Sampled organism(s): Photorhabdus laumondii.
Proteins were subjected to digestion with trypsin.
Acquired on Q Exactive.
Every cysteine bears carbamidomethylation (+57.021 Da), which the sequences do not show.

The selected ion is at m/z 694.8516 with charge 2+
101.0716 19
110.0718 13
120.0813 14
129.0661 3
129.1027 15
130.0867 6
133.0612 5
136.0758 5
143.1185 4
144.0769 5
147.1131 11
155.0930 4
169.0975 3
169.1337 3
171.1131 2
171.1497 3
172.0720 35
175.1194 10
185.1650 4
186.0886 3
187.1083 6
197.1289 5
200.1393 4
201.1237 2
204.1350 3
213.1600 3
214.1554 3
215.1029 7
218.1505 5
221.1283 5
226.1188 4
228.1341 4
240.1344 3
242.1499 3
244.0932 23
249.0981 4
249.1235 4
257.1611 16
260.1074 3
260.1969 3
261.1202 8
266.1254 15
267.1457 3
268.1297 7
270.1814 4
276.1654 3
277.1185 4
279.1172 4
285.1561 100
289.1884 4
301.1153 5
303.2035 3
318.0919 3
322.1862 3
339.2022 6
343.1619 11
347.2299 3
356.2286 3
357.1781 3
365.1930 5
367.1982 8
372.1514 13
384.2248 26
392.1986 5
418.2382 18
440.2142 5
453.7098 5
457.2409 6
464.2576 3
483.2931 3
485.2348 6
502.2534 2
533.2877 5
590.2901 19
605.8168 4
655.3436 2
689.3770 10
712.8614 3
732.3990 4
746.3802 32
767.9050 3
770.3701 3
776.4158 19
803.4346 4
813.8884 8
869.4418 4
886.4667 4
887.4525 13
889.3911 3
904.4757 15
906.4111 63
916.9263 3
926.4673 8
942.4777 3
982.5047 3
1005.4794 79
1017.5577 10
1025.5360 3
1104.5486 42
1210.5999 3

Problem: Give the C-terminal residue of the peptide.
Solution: R (arginine).

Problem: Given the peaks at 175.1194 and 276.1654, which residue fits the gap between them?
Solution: The step is 101.0460; threonine (T) has residue mass 101.0477 and matches it.

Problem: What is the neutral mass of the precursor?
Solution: 1387.689 Da, where the mass equals 2 times (m/z − 1.00728).

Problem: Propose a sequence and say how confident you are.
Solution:
* NGLVVCGVGDAATR, 99%

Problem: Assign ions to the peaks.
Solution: {"285.16": "b3", "1005.48": "y10", "906.41": "y9", "1104.55": "y11", "172.07": "b2", "746.38": "y8", "384.22": "b4", "244.09": "int(GDA)", "590.29": "y6", "418.24": "y4", "257.16": "a3", "343.16": "int(VGDA)", "175.12": "y1", "367.20": "b4-NH3", "268.13": "b3-NH3", "144.08": "a2", "453.71": "y9^2", "143.12": "int(GL-CO)", "270.18": "int(GLV)", "185.17": "int(LV-CO)", "260.11": "int(VC)", "356.23": "a4", "889.39": "y9-NH3", "483.29": "b5", "213.16": "int(LV)", "267.15": "b3-H2O", "276.17": "y2", "171.11": "int(GL)"}